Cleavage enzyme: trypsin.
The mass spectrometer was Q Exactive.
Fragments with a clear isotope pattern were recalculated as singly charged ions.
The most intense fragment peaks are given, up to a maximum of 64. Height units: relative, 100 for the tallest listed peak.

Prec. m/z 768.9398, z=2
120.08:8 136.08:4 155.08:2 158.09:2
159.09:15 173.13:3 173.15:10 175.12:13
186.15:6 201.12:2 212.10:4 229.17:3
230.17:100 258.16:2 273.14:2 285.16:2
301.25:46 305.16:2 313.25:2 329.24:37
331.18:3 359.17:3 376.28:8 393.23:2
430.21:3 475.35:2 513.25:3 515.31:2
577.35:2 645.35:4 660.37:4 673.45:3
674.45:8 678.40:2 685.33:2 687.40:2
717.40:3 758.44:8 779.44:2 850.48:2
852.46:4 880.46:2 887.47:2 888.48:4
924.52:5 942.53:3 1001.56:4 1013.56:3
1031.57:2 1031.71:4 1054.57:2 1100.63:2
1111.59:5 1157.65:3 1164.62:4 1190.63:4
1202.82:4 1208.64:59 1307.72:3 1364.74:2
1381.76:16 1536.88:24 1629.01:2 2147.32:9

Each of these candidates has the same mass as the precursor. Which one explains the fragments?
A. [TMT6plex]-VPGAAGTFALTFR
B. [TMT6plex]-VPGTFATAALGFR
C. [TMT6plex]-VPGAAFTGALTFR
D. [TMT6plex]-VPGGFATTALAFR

The answer is [TMT6plex]-VPGGFATTALAFR, option D.

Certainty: almost certain, 99%
Labelled peaks: {"y1": 175.12, "y3": 393.23, "y5": 577.35, "y6": 678.40, "y7": 779.44, "y8": 850.48, "y10": 1054.57, "y11": 1111.59, "y12": 1208.64, "b1": 329.24, "b5": 687.40, "b6": 758.44, "b9": 1031.57, "y1-NH3": 158.09, "y2-NH3": 305.16, "y12-H2O": 1190.63, "b8-H2O": 942.53, "b9-H2O": 1013.56, "a1": 301.25, "precursor": 1536.88, "int(PG)": 155.08, "int(PGG)": 212.10, "int(PGGF)": 359.17, "int(PGGFA)": 430.21, "F immonium": 120.08, "cleaved tag": 230.17}